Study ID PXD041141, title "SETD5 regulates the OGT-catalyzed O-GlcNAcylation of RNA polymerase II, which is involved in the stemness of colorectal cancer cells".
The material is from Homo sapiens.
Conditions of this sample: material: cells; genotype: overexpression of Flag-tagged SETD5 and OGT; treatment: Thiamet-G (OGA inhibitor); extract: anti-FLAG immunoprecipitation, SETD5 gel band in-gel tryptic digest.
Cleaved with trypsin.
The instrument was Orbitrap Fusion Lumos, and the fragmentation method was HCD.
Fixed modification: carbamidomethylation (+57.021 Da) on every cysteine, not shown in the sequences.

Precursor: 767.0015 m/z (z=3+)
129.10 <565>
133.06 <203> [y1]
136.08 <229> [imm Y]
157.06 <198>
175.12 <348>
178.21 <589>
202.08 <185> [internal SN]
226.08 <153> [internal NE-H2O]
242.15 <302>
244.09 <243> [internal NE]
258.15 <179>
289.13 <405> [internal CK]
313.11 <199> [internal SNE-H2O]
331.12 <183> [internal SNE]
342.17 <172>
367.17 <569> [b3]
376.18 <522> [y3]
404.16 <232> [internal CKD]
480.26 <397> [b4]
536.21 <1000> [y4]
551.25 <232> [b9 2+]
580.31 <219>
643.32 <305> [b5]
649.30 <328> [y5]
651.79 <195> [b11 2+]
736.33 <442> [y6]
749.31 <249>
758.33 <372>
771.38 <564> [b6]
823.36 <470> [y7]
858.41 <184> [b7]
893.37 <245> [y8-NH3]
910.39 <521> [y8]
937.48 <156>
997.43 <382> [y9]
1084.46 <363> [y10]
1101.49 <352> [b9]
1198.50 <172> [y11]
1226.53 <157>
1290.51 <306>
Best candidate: TQHLYQSNENSSSSSICKDN
Certainty: almost certain
PTMs: only the fixed ones
Molecular formula: C91H143N29O39S
Error: +0.3 ppm
Share of listed intensity explained: 71%
From protein: Histone-lysine N-methyltransferase SETD5 (SETD5, Q9C0A6)
Taxon: Homo sapiens
Neutral mass: 2297.983 Da
Peptide ends: one end was not made by the enzyme
Order not shown by the fragments: T1-H3, N8-E9, K18-D19